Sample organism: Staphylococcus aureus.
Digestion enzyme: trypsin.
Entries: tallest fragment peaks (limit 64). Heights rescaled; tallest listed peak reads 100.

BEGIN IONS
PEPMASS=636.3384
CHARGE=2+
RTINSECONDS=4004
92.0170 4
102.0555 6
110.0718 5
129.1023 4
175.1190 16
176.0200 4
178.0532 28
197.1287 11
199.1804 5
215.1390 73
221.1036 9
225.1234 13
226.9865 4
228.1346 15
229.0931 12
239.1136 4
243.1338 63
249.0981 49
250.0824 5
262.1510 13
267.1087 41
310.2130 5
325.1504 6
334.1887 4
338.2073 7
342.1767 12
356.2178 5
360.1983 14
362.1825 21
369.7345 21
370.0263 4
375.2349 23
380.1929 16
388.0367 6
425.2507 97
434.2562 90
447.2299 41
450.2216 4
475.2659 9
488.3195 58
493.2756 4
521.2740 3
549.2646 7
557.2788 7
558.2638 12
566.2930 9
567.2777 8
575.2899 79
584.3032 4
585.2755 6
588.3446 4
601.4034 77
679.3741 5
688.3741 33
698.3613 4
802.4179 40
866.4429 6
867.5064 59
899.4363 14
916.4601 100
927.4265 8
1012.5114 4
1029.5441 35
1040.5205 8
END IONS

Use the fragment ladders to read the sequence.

With m/z 636.3384 and charge 2+, the precursor has a neutral mass of 1270.662 Da.

The y ladder begins at 19.018 (water plus a proton) and is read from the C-terminus:
y1 175.1190: +156.1012 = R
y3 360.1983: +185.0793 = maybe A + N, or G + Q; order not shown
y4 447.2299: +87.0316 = S
y5 575.2899: +128.0600 = Q
y6 688.3741: +113.0842 = L/I
y7 802.4179: +114.0438 = N
y8 916.4601: +114.0422 = N
y9 1029.5441: +113.0840 = L/I
Going from the last y ion to the whole peptide (MH+): 242.13 = maybe E + L/I, or K + N; order not shown

b-ion series, N-terminus onward, starting at 1.007 (a proton):
b2 243.1338: +242.1265 = maybe E + L/I, or K + N; order not shown
b3 356.2178: +113.0840 = L/I
b5 584.3032: +228.0854 = maybe M + P, or N + N; order not shown

So far the sequence reads {242.1265}LNNLQS{185.0793}R, with masses in place of the unread parts. Any L could be I.

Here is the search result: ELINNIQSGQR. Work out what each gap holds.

242.1265: EL, 242.127 by calculation
185.0793: GQ, 185.080 by calculation
Calculated mass 1270.663 Da; observed 1270.662 Da.

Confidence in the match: 0.99
Marked peaks:
mz,ion
175.1190,y1
360.1983,y3
447.2299,y4
575.2899,y5
688.3741,y6
802.4179,y7
916.4601,y8
1029.5441,y9
243.1338,b2
356.2178,b3
584.3032,b5
557.2788,y5-H2O
558.2638,y5-NH3
899.4363,y8-NH3
450.2216,y8-NH3^2
1012.5114,y9-NH3
225.1234,b2-H2O
338.2073,b3-H2O
566.2930,b5-H2O
567.2777,b5-NH3
679.3741,b6-H2O
102.0555,a1
215.1390,a2
228.1346,internal IN
229.0931,internal NN
342.1767,internal INN